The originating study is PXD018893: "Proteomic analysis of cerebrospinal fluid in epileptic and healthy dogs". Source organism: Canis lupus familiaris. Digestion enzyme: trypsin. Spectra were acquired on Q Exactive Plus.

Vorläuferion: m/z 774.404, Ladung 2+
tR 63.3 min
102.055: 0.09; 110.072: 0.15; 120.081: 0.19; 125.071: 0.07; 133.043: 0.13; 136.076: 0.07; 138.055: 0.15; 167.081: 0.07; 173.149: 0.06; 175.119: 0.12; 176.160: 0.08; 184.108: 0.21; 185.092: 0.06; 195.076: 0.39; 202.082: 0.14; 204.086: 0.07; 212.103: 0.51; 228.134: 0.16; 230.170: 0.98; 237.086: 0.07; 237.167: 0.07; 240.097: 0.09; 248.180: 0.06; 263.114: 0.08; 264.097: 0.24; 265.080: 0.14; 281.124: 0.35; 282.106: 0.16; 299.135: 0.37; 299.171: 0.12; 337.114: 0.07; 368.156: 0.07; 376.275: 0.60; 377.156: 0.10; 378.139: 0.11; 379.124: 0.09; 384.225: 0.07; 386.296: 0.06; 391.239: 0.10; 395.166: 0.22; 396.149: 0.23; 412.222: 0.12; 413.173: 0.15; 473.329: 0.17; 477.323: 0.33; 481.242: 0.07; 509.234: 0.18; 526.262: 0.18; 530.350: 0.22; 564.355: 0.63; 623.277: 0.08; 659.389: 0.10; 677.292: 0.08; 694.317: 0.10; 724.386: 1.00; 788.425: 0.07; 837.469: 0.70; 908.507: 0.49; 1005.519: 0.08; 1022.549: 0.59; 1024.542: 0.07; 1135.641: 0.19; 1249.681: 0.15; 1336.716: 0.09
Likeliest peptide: NPSNLNALC[+57.0215]STK[+229.1629]
Estimated confidence: 0.99
Molecular formula: C61[13C]4H111N18[15N]O22S
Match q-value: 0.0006
Observed mass: 1546.793 Da
Fragment ions:
376.275 → y_1
477.323 → y_2
564.355 → y_3
724.386 → y_4
837.469 → y_5
908.507 → y_6
1022.549 → y_7
1135.641 → y_8
1249.681 → y_9
1336.716 → y_10
212.103 → b_2
299.135 → b_3
526.262 → b_5
1005.519 → y_7-17
195.076 → b_2-17
281.124 → b_3-18
282.106 → b_3-17
395.166 → b_4-18
396.149 → b_4-17
509.234 → b_5-17
623.277 → b_6-17
694.317 → b_7-17
184.108 → a_2
167.081 → PS-18 internal
185.092 → PS internal
202.082 → SN internal
228.134 → NL internal
299.171 → LNA internal
412.222 → PSNL internal
133.043 → immonium C(cam)
230.170 → cleaved tag